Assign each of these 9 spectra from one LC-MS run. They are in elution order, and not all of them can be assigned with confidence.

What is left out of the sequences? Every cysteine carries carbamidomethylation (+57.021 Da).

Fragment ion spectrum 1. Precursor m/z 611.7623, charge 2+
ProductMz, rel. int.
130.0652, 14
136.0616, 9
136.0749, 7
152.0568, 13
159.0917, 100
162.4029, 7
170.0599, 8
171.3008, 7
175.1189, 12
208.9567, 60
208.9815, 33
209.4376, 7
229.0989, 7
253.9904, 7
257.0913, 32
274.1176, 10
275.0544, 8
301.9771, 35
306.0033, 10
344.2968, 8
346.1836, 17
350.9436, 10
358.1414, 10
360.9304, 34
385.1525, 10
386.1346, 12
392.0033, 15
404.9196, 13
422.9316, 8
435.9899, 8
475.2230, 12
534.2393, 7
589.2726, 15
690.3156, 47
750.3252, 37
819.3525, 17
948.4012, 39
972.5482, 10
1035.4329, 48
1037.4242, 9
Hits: {"WSEETNEGNR picked at isotope +1": "99%"}
Cleavages seen: 8 of 9
Order not shown by the fragments: G8-N9
Annotated peaks: 159.0917 is imm W | 175.1189 is y1 | 274.1176 is b2 | 346.1836 is y3 | 385.1525 is b3-H2O | 475.2230 is y4 | 589.2726 is y5 | 690.3156 is y6 | 819.3525 is y7 | 948.4012 is y8 | 1035.4329 is y9

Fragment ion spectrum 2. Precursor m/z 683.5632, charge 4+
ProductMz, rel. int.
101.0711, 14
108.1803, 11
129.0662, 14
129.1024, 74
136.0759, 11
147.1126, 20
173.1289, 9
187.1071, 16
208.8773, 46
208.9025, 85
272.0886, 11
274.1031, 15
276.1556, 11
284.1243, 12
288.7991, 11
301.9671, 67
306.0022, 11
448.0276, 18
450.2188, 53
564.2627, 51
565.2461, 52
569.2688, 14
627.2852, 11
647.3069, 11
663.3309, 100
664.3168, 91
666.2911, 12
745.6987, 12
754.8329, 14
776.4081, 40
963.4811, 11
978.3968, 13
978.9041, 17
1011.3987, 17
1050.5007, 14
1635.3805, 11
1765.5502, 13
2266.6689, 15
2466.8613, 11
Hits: {"LKDEGDHN(deam)NLDQQSSSDAIVNSSEK": "45%", "LKDEGDHNN(deam)LDQQSSSDAIVNSSEK": "35%"}
These differ only in where the modification sits.
Annotated peaks (first sequence): 101.0711 is imm Q | 129.1024 is y1-H2O | 147.1126 is y1 | 274.1031 is internal SDA | 276.1556 is y2 | 450.2188 is y4 | 564.2627 is y5 | 663.3309 is y6 | 754.8329 is b13++ | 776.4081 is y7

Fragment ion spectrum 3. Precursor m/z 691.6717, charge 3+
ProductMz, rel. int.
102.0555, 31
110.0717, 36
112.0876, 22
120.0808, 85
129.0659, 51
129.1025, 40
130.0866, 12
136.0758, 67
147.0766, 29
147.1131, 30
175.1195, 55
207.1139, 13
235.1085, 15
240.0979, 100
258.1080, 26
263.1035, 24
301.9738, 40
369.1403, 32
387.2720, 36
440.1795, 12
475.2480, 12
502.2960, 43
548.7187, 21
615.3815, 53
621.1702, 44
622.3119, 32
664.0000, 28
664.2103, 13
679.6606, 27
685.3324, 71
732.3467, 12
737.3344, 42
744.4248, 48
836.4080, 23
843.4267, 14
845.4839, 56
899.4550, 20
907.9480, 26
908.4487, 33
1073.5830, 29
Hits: {"EQEAEM(ox)HKDITELDVLR picked at isotope +1": "98%"}
Cleavages seen: 9 of 16
Order not shown by the fragments: E1-Q2, A4-K8, D9-I10, V15-L16
Annotated peaks: 102.0555 is a1 | 110.0717 is imm H | 112.0876 is imm R-NH3 | 175.1195 is y1 | 240.0979 is b2-H2O | 258.1080 is b2 | 369.1403 is b3-H2O | 387.2720 is y3 | 440.1795 is b4-H2O | 502.2960 is y4 | 548.7187 is b9-H2O++ | 615.3815 is y5 | 685.3324 is precursor-H2O+++ | 744.4248 is y6 | 843.4267 is y14++ | 845.4839 is y7 | 907.9480 is y15++ | 908.4487 is y15++ M+1 | 1073.5830 is y9

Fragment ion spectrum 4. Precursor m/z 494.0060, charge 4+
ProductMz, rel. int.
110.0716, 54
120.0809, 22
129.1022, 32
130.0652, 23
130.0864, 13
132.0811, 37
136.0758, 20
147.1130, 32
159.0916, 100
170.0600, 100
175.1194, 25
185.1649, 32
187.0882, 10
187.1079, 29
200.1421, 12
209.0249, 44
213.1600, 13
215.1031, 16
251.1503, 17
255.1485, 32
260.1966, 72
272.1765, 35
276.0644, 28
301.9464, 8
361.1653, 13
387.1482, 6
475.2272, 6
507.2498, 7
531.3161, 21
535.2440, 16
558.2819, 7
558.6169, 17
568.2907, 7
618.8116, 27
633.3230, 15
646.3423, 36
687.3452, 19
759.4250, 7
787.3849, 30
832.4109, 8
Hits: {"WLVAEHTFRPPYYHR picked at isotope +1": "98%"}
Cleavages seen: 7 of 14
Order not shown by the fragments: W1-L2, A4-E5, F8-R9, P10-H14
Annotated peaks: 110.0716 is imm H | 120.0809 is imm F | 136.0758 is imm Y | 159.0916 is imm W | 175.1194 is y1 | 272.1765 is a2 | 558.2819 is y13+++ | 558.6169 is y13+++ M+1 | 568.2907 is y8++ | 618.8116 is y9++ | 687.3452 is y10++ | 787.3849 is y12++ | 832.4109 is y6

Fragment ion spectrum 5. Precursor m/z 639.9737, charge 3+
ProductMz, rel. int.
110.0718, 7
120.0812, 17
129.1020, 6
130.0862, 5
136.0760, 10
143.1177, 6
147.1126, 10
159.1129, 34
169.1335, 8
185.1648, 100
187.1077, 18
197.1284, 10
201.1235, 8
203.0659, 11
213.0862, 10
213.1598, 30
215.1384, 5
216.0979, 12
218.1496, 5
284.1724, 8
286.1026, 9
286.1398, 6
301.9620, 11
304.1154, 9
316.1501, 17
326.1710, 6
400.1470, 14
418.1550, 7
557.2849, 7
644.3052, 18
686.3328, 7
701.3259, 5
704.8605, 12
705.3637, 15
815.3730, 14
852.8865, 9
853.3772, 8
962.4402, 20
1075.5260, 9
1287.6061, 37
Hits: {"VLSDTNPDLFEECLHK picked at isotope +1": "98%"}
Cleavages seen: 10 of 15
Order not shown by the fragments: V1-L2, S3-T5, P7-D8, C13-L14
Annotated peaks: 110.0718 is imm H | 120.0812 is imm F | 129.1020 is y1-H2O | 130.0862 is y1-NH3 | 147.1126 is y1 | 185.1648 is a2 | 201.1235 is internal LS | 203.0659 is internal SD | 213.0862 is internal PD | 213.1598 is b2 | 216.0979 is internal TN | 284.1724 is y2 | 286.1026 is internal SDT-H2O | 304.1154 is internal SDT | 316.1501 is internal LSD | 326.1710 is internal PDL | 418.1550 is internal SDTN | 557.2849 is y4 | 644.3052 is y10++ | 686.3328 is y5 | 701.3259 is y11++ | 815.3730 is y6 | 852.8865 is y14++ | 962.4402 is y7 | 1075.5260 is y8 | 1287.6061 is y10

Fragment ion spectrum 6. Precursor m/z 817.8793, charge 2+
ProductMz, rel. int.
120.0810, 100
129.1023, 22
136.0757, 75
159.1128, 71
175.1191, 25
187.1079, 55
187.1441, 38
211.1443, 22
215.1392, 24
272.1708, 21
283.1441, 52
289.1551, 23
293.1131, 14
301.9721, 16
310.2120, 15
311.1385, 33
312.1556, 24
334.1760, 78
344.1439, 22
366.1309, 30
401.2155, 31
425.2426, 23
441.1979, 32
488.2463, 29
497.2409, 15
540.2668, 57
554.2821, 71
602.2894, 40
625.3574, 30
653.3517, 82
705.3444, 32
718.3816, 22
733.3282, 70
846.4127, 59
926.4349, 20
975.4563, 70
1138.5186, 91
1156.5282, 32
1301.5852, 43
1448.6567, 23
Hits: {"SVFYYEIMNSPER": "99%"}
Precursor error: -0.4 ppm
Cleavages seen: 10 of 12
Termini: one end was not made by the enzyme
Order not shown by the fragments: S1-V2, P11-E12
Annotated peaks: 120.0810 is imm F | 136.0757 is imm Y | 159.1128 is a2 | 175.1191 is y1 | 187.1079 is b2 | 283.1441 is internal FY-CO | 293.1131 is internal YE | 311.1385 is internal FY | 334.1760 is b3 | 401.2155 is y3 | 488.2463 is y4 | 497.2409 is b4 | 602.2894 is y5 | 733.3282 is y6 | 846.4127 is y7 | 975.4563 is y8 | 1138.5186 is y9 | 1301.5852 is y10 | 1448.6567 is y11

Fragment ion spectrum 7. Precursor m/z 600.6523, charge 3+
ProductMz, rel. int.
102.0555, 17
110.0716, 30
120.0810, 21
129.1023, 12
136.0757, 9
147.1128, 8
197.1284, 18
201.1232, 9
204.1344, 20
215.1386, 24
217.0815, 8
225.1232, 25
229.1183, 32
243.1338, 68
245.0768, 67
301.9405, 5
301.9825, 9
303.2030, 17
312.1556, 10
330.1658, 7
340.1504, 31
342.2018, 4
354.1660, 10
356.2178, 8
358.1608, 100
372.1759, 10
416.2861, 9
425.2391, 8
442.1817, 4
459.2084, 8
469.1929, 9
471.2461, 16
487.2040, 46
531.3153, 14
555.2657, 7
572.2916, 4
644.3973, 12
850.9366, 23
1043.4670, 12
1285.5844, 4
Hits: {"VN(deam)GVREEEELIDIVGK": "95%"}
Precursor error: +2.1 ppm
Cleavages seen: 8 of 15
Order not shown by the fragments: N2-E9
Annotated peaks: 102.0555 is imm E | 129.1023 is y1-H2O | 147.1128 is y1 | 204.1344 is y2 | 303.2030 is y3 | 354.1660 is b4-NH3 | 416.2861 is y4 | 531.3153 is y5 | 644.3973 is y6 | 850.9366 is y15++ | 1043.4670 is b9

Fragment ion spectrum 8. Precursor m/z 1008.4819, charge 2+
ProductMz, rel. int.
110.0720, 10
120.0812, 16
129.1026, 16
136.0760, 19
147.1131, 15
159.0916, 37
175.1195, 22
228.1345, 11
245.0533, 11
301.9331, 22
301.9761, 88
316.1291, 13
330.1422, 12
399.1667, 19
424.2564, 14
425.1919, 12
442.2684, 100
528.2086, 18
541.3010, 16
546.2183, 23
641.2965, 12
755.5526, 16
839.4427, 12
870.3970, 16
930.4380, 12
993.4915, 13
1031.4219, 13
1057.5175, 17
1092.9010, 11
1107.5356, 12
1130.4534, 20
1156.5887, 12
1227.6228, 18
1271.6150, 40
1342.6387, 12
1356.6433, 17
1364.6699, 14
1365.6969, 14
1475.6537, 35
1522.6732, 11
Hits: {"ETWEIEAVM(ox)AGGPWPPTK picked at isotope +1": "90%"}
Cleavages seen: 7 of 17
Order not shown by the fragments: E1-E4, I5-E6, M9-A10, G11-W14, P15-T17
Annotated peaks: 129.1026 is y1-H2O | 147.1131 is y1 | 159.0916 is imm W | 399.1667 is b3-H2O | 424.2564 is y4-H2O | 442.2684 is y4 | 528.2086 is b4-H2O | 546.2183 is b4 | 641.2965 is b5-H2O | 839.4427 is y8 | 1057.5175 is y10 | 1156.5887 is y11 | 1227.6228 is y12

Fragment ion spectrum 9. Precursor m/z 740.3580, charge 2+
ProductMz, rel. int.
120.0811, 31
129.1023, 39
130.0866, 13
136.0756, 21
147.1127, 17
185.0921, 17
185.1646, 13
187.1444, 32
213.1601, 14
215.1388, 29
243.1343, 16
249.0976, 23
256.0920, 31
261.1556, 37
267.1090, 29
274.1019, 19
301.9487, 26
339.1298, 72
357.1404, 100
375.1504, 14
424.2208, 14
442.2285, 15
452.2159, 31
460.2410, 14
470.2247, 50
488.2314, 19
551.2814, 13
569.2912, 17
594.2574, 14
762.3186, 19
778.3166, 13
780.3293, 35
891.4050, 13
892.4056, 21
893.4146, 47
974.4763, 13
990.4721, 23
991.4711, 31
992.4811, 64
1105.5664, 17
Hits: {"DGTTIVLWDW(diox)NK": "85%"}
Precursor error: -1.8 ppm
Cleavages seen: 7 of 11
Order not shown by the fragments: D1-T3, W8-W10
Annotated peaks: 129.1023 is y1-H2O | 130.0866 is y1-NH3 | 147.1127 is y1 | 185.1646 is internal IV-CO | 187.1444 is internal TI-CO | 213.1601 is internal IV | 215.1388 is internal TI | 256.0920 is b3-H2O | 261.1556 is y2 | 274.1019 is b3 | 357.1404 is b4-H2O | 375.1504 is b4 | 460.2410 is a5 | 470.2247 is b5-H2O | 488.2314 is b5 | 569.2912 is b6-H2O | 762.3186 is y5-H2O | 780.3293 is y5 | 893.4146 is y6 | 974.4763 is y7-H2O | 992.4811 is y7 | 1105.5664 is y8

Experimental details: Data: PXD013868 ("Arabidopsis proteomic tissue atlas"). Species of origin: Arabidopsis thaliana. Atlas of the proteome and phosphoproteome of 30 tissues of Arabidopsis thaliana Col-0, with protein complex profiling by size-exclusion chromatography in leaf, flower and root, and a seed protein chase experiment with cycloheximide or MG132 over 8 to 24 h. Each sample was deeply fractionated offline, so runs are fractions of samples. Experimental condition: strain: Columbia-0; genotype: wild type. For digestion, trypsin was used. Spectra were recorded on Q Exactive HF using HCD fragmentation.